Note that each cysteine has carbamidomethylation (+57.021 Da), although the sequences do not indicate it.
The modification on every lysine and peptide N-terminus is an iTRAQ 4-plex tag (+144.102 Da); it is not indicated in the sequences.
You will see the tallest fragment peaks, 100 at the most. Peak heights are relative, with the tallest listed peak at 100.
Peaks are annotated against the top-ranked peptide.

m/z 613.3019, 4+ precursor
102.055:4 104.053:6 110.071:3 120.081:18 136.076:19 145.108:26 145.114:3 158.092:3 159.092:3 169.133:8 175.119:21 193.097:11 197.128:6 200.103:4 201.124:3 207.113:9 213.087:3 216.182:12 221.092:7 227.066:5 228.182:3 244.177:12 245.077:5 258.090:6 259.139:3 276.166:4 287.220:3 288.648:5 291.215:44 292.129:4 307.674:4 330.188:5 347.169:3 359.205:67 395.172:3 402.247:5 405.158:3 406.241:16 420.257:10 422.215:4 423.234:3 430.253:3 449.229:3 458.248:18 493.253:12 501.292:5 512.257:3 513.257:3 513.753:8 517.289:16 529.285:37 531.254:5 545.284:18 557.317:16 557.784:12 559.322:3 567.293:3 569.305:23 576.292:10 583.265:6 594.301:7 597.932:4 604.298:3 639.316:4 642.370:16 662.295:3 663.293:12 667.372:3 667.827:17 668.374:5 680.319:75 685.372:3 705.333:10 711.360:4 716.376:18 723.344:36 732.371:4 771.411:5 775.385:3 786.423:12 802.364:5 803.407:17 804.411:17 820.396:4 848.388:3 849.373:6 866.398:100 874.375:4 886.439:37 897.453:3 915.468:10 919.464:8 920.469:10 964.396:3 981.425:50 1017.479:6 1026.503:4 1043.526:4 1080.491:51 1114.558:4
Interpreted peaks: 102.055 imm. E | 104.053 imm. M | 110.071 imm. H | 136.076 imm. Y | 145.108 intact tag | 291.215 y1 | 292.129 int(GYA) | 330.188 b2 | 402.247 y2-H2O | 420.257 y2 | 430.253 a3 | 449.229 y6-H2O²⁺ | 458.248 b3 | 501.292 a4 | 512.257 b4-NH3 | 513.257 y7-H2O²⁺ | 513.753 y7-NH3²⁺ | 529.285 b4 | 557.317 y3 | 557.784 y8²⁺ | 639.316 y9²⁺ | 642.370 b5 | 667.827 y10²⁺ | 685.372 y4 | 771.411 b6 | 786.423 y5 | 886.439 b7 | 897.453 y6-H2O | 915.468 y6 | 1017.479 b8 | 1026.503 y7-NH3 | 1043.526 y7 | 1080.491 b18²⁺ | 1114.558 y8
Suggested sequence: NAQAIEDMVGYAQETQHEK - near certain
Chemical formula: C98[13C]6H164N28[15N]2O36S
Protein match: 26S proteasome non-ATPase regulatory subunit 1 (Psmd1, Q3TXS7)
Location: 525-543
Protein's organism: Mus musculus
Measured neutral mass: 2449.178 Da
Order not fixed by the main ion series: N1-A2

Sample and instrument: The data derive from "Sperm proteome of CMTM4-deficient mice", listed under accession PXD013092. Sampled organism(s): Mus musculus. Sample conditions: material: sperm; itraq mix: Cmtm4 knockout and wild type. Proteolysis: trypsin. Instrument used: Q Exactive.